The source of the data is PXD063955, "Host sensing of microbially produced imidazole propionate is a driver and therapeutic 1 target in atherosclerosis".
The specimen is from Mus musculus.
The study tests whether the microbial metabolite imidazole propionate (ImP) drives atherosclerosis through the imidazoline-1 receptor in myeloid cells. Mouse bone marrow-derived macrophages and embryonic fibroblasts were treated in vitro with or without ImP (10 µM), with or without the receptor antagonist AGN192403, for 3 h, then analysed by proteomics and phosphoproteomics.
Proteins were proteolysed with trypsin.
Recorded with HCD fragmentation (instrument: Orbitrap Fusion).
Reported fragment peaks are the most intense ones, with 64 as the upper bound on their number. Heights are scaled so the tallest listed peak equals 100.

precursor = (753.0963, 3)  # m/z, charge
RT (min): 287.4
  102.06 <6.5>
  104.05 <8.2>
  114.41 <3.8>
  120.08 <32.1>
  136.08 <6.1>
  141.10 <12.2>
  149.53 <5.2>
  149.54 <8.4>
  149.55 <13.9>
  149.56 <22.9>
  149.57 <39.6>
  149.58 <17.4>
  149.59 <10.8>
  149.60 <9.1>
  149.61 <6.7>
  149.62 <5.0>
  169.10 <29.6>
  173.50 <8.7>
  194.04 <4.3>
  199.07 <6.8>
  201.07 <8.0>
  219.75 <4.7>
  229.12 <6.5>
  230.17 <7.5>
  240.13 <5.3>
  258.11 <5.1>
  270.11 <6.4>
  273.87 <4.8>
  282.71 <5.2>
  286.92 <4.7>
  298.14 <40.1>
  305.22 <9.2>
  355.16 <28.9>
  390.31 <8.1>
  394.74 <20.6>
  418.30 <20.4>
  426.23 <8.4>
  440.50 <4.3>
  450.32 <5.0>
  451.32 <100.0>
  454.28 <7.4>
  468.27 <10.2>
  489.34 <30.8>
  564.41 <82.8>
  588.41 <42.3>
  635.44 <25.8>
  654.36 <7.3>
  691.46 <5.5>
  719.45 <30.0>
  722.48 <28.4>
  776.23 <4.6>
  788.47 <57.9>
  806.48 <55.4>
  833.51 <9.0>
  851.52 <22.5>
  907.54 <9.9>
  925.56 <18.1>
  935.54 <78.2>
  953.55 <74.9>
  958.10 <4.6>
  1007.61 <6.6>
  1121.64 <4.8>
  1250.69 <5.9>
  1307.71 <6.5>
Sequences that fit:
* (tmtpro)-IAVMSFPAEGVESAIK(tmtpro) | 0.99
Modified residues: a TMTpro tag on the N-terminus and a TMTpro tag on K16; Molecular formula: C90[13C]14H171N19[15N]4O29S; Theoretical neutral mass: 2256.2685 Da; Precursor mass error: -0.6 ppm; Matched intensity: 75%; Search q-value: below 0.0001; Protein: Cyclin-G-associated kinase (Gak, Q99KY4); Residues whose order the peaks leave open: P7-A8
Assignments: {"102.06": "imm(E)", "104.05": "imm(M)", "120.08": "imm(F)", "141.10": "internal-PA-CO", "169.10": "internal-PA", "229.12": "internal-VE", "258.11": "internal-AEG", "282.71": "y2++", "298.14": "internal-PAE", "305.22": "tag ion", "355.16": "internal-PAEG", "390.31": "a1", "418.30": "b1", "451.32": "y1", "489.34": "b2", "564.41": "y2", "588.41": "b3", "635.44": "y3", "719.45": "b4", "722.48": "y4", "788.47": "b5-H2O", "806.48": "b5", "833.51": "y5-H2O", "851.52": "y5", "925.56": "a6", "935.54": "b6-H2O", "953.55": "b6", "1007.61": "y7", "1121.64": "b8", "1250.69": "b9", "1307.71": "b10"}